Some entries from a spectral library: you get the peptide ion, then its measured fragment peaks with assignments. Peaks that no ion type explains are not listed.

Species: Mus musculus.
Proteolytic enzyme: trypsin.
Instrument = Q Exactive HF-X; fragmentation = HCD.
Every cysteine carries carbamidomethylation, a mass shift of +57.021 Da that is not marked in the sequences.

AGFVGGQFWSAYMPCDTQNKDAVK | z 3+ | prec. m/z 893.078
101.072 / 15 <a2>;
104.054 / 6 <Imm-M>;
120.081 / 100 <Imm-F>;
129.103 / 16 <y1-H2O>;
130.086 / 6 <y1-NH3>;
136.076 / 22 <Imm-Y>;
147.113 / 15 <y1>;
159.092 / 6 <Imm-W>;
171.114 / 5 <internal AV>;
243.109 / 7 <internal QN>;
276.135 / 75 <b3>;
317.219 / 7 <y3>;
333.154 / 6 <internal GQF>;
342.177 / 5 <internal VGGQ>;
347.208 / 19 <a4>;
375.204 / 10 <b4>;
390.179 / 9 <internal GGQF>;
638.305 / 38 <y11^2+>;
703.824 / 9 <y12^2+>;
785.360 / 6 <y13^2+>;
820.874 / 7 <y14^2+>;
864.391 / 21 <y15^2+>;
903.495 / 8 <y8>;
957.426 / 18 <y16^2+>;
1018.503 / 5 <y9>;
1030.970 / 13 <y17^2+>;
1031.467 / 22 <y17^2+ iso1>;
1123.496 / 7 <b20^2+>;
1143.521 / 5 <y20-NH3^2+>;
1152.028 / 30 <y20^2+>;
1201.554 / 6 <y21^2+>;
1275.604 / 65 <y11>;
1402.634 / 7 <b13>;
1406.654 / 16 <y12>;
1569.682 / 7 <y13>
Posterior probability: 99%